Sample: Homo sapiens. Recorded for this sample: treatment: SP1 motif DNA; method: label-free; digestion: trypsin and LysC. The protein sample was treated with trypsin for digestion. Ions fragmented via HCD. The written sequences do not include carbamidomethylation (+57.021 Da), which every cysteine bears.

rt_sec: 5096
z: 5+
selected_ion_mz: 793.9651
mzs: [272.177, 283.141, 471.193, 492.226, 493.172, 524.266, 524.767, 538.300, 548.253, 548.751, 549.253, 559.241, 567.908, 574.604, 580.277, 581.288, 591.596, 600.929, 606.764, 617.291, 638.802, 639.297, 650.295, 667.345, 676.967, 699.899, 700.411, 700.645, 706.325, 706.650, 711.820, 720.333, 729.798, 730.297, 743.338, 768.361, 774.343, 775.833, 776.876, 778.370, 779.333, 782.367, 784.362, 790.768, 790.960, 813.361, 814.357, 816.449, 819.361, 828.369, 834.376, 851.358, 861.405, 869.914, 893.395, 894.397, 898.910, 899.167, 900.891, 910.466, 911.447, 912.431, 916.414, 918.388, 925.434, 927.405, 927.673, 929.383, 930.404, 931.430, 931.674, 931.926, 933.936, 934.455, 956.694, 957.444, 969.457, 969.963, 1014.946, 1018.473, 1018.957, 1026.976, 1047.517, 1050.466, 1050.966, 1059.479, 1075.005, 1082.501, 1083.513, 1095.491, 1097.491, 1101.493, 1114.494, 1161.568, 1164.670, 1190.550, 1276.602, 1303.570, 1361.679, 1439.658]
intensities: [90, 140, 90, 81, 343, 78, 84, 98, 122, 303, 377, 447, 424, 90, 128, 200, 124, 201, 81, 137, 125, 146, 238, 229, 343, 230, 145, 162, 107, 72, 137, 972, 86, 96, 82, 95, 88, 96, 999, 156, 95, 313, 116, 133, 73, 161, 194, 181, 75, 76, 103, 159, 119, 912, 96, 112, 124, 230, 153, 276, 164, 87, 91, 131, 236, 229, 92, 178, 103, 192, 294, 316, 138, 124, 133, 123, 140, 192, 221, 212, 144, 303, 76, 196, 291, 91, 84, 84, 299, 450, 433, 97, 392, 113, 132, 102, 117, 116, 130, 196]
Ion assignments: y4 (538.300), y5 (667.345), y6 (782.367), y7 (910.466), y8 (1047.517), y8^2 (524.266), y9 (1161.568), y9^2 (581.288), y10 (1276.602), y10^2 (638.802), y11 (1439.658), y11^2 (720.333), y12^2 (776.876), y13^2 (869.914), y13^3 (580.277), y14^2 (933.936), y15^2 (969.457), y16^2 (1026.976), y17^2 (1083.513), b8 (834.376), b15^2 (851.358), b15^3 (567.908), b16^2 (900.891), b16^3 (600.929), b18^2 (1014.946), b18^3 (676.967), b19^2 (1050.466), b19^3 (700.645), b20^2 (1114.494), b20^3 (743.338), y11-17^2 (711.820), y12-17^2 (768.361), y13-17^2 (861.405), y14-17^2 (925.434), y16-17^2 (1018.473), y17-17^2 (1075.005), y8^2 iso1 (524.767), y15^2 iso1 (969.963), b19^2 iso1 (1050.966)
ID: SGVMSEKDHM[+15.9949]VTMHDVLDAQWLYDNHKDESYLR, probability 55%; alternatively SGVMSEKDHMVTM[+15.9949]HDVLDAQWLYDNHKDESYLR, probability 30%; alternatively SGVM[+15.9949]SEKDHMVTMHDVLDAQWLYDNHKDESYLR, probability 10%
The site of the modification is ambiguous.
Neutral mass: 3964.789 Da